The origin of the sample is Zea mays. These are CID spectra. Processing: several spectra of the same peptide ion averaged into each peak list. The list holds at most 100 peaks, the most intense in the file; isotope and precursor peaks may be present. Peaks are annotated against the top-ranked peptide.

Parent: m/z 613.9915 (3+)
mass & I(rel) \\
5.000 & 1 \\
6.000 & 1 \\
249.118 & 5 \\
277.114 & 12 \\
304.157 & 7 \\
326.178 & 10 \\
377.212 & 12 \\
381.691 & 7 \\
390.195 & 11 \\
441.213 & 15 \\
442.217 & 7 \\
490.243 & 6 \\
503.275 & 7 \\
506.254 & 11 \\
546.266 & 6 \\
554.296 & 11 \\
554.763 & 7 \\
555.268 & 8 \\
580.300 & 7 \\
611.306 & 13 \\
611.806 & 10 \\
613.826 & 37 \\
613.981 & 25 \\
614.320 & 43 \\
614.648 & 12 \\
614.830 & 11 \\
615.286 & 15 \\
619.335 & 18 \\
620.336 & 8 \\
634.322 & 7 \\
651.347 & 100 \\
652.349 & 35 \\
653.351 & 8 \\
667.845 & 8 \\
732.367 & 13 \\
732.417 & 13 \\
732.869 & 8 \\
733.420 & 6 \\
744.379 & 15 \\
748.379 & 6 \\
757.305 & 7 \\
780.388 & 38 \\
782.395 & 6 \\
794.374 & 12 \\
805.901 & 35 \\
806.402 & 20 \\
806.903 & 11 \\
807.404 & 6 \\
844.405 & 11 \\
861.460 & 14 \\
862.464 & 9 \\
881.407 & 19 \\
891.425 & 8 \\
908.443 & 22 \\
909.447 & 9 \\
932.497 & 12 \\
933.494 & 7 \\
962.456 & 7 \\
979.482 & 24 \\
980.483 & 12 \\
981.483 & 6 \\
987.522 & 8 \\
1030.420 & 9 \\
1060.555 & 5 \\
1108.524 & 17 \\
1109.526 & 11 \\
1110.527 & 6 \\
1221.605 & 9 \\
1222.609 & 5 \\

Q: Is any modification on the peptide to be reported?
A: No, nothing to report.

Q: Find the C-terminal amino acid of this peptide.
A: Arginine, R.

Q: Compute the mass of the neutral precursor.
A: A neutral mass of 1838.953 Da follows from (m/z − 1.00728) × 3.

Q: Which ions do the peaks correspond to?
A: {"249.118": "internal FE-CO", "277.114": "internal FE", "304.157": "y2+", "326.178": "y5++", "377.212": "b3+", "381.691": "y6-H2O++", "390.195": "internal FEI", "441.213": "y3+", "442.217": "internal LEAQ", "490.243": "y8++", "503.275": "internal FEIL", "506.254": "b4+", "554.296": "y4+", "554.763": "y9++", "555.268": "y9++ isotope", "580.300": "y14+++", "611.306": "y10++", "611.806": "y10++ isotope", "613.981": "prec+++", "614.320": "prec+++ isotope", "614.648": "prec+++ 2nd isotope", "619.335": "b5+", "620.336": "b5+ isotope", "634.322": "y5-NH3+", "651.347": "y5+", "652.349": "y5+ isotope", "653.351": "y5+ 2nd isotope", "667.845": "y11++", "732.367": "y12++", "732.417": "b6+", "732.869": "y12++ isotope", "733.420": "b6+ isotope", "780.388": "y6+", "805.901": "y13++", "806.402": "y13++ isotope", "806.903": "y13++ 2nd isotope", "807.404": "y13++ 3rd isotope", "861.460": "b7+", "862.464": "b7+ isotope", "891.425": "y7-NH3+", "908.443": "y7+", "909.447": "y7+ isotope", "932.497": "b8+", "933.494": "b8+ isotope", "962.456": "y8-NH3+", "979.482": "y8+", "980.483": "y8+ isotope", "981.483": "y8+ 2nd isotope", "1060.555": "b9+", "1108.524": "y9+", "1109.526": "y9+ isotope", "1110.527": "y9+ 2nd isotope", "1221.605": "y10+", "1222.609": "y10+ isotope"}

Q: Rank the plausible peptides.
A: TKFEILEAQEPIHER (99%)